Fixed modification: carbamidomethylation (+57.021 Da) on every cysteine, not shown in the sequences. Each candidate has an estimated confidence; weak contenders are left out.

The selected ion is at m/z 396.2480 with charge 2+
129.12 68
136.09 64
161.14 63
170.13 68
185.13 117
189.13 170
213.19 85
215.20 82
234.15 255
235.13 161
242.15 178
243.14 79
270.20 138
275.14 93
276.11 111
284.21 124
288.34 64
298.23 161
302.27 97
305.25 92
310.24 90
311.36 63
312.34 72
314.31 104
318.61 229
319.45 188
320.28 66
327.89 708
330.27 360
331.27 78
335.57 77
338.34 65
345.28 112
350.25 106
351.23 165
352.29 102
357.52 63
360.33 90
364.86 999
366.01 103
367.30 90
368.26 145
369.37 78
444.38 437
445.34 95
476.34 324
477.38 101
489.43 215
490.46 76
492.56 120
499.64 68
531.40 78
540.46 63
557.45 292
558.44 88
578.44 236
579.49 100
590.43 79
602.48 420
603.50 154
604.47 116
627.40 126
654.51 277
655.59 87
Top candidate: HPIVIGR
Confidence: highly likely
Molecular formula: C36H62N12O8 | Monoisotopic mass: 790.4814 Da | Explained intensity: 25% | Bond coverage: 4 of 6 | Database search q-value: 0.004 | Neutral mass: 790.481 Da | Order not shown by the fragments: I5-R7
Identified fragments: y3 345.28; y4 444.38; y5 557.45; y6 654.51; y6(2+) 327.89; y5-NH3 540.46; b3-H2O 330.27; y4 iso1 445.34; y5 iso1 558.44; y6 iso1 655.59

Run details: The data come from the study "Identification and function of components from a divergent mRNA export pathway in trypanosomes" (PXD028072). Source species: Trypanosoma cruzi Dm28c. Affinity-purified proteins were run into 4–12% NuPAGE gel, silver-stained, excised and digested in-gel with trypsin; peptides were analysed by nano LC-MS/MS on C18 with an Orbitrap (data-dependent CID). Sample conditions: strain: Dm28c; treatment: pull-down bait TceIF4AIII. The digest was prepared with trypsin. The peptides were measured on LTQ Orbitrap XL ETD. Low-resolution MS/MS; allow 0.5 m/z on fragment masses.